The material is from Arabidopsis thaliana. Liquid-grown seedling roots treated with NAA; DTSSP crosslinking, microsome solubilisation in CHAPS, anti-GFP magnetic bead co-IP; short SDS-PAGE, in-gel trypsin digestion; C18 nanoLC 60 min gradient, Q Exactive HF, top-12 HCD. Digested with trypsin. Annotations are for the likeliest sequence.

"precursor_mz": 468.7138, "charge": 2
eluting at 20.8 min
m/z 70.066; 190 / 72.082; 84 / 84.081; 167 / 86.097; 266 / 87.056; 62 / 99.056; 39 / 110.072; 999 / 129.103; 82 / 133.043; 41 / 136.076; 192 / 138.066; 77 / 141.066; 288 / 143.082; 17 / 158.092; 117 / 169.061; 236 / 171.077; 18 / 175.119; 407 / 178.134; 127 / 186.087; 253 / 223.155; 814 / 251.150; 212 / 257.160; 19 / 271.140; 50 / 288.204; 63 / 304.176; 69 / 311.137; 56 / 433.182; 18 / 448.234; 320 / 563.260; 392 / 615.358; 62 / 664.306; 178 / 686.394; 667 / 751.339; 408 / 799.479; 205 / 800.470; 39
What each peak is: 175.12 = y(1), 288.20 = y(2), 448.23 = y(3), 563.26 = y(4), 664.31 = y(5), 751.34 = y(6), 186.09 = b(2), 169.06 = b(2)-NH3, 158.09 = a(2), 86.10 = immonium L/I, 87.06 = immonium N, 133.04 = immonium C(cam)
Candidate: ANSTDC(+57.02)LR (confident)
Chemical formula: C35H61N13O15S
Precursor error: -0.0 ppm
Explained intensity: 38%
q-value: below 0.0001
Observed mass: 935.413 Da
Order not fixed by the main ion series: A1-N2